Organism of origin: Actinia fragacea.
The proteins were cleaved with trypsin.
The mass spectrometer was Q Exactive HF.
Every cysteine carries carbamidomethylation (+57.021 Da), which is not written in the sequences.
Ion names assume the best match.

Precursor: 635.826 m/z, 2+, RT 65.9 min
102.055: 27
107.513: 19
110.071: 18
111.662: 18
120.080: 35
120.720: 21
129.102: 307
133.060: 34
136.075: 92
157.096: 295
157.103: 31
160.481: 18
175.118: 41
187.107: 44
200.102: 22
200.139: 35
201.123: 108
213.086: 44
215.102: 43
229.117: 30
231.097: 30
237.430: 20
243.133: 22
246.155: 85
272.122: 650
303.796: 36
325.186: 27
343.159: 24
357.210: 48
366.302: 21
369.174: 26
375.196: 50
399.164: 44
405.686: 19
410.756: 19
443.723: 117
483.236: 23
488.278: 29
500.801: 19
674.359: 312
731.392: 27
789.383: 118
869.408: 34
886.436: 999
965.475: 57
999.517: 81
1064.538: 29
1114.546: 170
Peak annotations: y1 +R at 175.118, y2 +A at 246.155, y3 +E at 375.196, y4 +L at 488.278, y5 +W at 674.359, y6 +D at 789.383, y7 +P at 886.436, y7 2+ at 443.723, y8 +L at 999.517, y9 +D at 1114.546, b2 +GV at 157.096, b3 +D at 272.122, y7-NH3 at 869.408, a2 at 129.102, internal-VD-CO at 187.107, internal-DL-CO at 201.123, internal-PD at 213.086, internal-VD at 215.102, internal-DL at 229.117, internal-LE at 243.133, internal-PDW at 399.164, imm E at 102.055
Best match: GVDLPDWLEAR (very high, 99%)
Chemical formula: C57H87N15O18
Theoretical neutral mass: 1269.6354 Da
Matched intensity: 83%
Order taken from the database: G1-V2